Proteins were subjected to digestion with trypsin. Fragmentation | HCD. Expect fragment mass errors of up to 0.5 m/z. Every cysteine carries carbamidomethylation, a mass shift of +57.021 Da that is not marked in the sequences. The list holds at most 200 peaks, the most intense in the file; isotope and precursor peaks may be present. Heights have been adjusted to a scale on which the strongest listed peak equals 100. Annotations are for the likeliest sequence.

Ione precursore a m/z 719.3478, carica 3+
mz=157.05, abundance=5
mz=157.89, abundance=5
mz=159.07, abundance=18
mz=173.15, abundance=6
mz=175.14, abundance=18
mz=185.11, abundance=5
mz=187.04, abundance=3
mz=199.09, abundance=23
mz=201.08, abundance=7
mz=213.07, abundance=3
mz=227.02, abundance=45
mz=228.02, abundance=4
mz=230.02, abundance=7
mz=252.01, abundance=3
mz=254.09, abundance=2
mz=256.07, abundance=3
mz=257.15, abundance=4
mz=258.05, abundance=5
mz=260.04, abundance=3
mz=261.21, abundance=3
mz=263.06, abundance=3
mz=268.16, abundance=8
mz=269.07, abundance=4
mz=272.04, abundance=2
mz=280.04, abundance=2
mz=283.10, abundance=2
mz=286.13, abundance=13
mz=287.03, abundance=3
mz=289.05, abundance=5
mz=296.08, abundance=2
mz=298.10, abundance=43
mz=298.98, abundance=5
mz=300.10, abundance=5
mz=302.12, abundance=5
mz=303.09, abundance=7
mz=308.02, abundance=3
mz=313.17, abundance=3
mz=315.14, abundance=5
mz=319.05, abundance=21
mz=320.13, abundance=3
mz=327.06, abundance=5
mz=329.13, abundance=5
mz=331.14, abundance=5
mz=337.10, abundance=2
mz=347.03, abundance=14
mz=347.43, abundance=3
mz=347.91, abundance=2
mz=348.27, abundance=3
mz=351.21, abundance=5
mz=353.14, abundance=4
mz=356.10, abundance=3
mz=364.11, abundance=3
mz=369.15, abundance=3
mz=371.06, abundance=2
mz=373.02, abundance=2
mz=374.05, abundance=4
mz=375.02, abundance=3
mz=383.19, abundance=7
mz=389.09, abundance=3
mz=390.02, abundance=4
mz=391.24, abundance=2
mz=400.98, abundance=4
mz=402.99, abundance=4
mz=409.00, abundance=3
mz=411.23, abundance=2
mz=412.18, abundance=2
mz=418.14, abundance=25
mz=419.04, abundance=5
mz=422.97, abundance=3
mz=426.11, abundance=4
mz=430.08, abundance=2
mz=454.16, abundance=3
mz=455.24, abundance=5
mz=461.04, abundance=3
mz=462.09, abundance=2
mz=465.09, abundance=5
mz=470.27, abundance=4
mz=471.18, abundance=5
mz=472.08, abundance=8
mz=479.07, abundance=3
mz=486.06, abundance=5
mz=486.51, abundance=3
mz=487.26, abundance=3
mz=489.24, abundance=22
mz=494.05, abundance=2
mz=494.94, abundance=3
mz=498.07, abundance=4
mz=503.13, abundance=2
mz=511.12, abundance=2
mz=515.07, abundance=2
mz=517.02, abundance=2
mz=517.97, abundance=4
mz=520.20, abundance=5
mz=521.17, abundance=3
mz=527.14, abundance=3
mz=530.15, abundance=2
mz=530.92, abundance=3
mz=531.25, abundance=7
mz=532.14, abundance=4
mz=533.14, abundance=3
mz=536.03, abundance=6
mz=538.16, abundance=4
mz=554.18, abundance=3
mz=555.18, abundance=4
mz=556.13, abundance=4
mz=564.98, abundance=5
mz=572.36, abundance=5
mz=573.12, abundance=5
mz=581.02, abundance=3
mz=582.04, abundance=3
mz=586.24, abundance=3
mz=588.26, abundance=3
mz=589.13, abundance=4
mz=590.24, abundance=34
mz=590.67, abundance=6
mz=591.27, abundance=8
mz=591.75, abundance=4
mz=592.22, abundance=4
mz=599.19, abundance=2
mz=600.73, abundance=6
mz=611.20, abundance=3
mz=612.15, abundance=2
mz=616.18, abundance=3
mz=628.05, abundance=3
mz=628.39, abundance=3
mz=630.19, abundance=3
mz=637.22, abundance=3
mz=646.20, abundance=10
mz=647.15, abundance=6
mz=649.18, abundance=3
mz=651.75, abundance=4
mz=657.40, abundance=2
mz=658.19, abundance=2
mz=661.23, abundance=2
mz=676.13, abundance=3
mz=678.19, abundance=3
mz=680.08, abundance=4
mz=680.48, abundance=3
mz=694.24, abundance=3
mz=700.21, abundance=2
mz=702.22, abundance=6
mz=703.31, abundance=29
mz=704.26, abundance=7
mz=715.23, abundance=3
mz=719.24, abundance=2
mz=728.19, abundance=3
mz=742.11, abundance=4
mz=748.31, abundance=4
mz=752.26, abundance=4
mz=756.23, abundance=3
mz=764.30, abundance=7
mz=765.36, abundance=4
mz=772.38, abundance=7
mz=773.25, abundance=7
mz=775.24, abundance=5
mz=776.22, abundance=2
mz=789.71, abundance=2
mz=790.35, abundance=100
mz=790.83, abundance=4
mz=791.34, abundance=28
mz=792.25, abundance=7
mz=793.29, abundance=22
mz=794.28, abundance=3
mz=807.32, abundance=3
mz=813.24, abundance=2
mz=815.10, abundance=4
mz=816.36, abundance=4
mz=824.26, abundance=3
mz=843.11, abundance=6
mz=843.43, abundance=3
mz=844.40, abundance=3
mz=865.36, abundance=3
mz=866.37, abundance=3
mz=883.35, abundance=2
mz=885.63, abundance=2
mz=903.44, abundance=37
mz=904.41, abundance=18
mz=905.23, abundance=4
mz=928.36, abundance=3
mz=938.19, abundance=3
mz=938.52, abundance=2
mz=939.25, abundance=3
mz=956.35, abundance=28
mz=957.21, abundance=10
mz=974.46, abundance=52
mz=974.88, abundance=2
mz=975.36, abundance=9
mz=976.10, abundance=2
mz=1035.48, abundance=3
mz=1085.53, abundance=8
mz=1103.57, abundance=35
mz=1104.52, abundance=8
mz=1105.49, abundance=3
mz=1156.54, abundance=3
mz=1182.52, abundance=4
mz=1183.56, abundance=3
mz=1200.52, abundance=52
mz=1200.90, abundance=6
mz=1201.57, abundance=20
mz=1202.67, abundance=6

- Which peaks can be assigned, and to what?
  175.14	y1 +R
303.09	y2 +Q
489.24	y3 +W
590.24	y4 +T
703.31	y5 +L
790.35	y6 +S
903.44	y7 +I
974.46	y8 +A
1103.57	y9 +E
1200.52	y10 +P
347.03	b2 +CW
418.14	b3 +A
531.25	b4 +L
646.20	b5 +D
793.29	b6 +F
956.35	b7 +Y
286.13	y2-NH3
1085.53	y9-H2O
319.05	a2
159.07	imm. W
419.04	b3 13C
704.26	y5 13C
794.28	b6 13C
904.41	y7 13C
957.21	b7 13C
1104.52	y9 13C

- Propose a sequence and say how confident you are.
  CWALDFYPEAISLTWQR
Match confidence: confident, 99%

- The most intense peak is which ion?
  That's y6 at m/z 790.35, in other words the last 6 residues (SLTWQR), charge 1+.

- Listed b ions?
  b2, b3, b4, b5, b6 and b7.

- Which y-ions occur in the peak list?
  y1, y2, y3, y4, y5, y6, y7, y8, y9 and y10.

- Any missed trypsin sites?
  None present.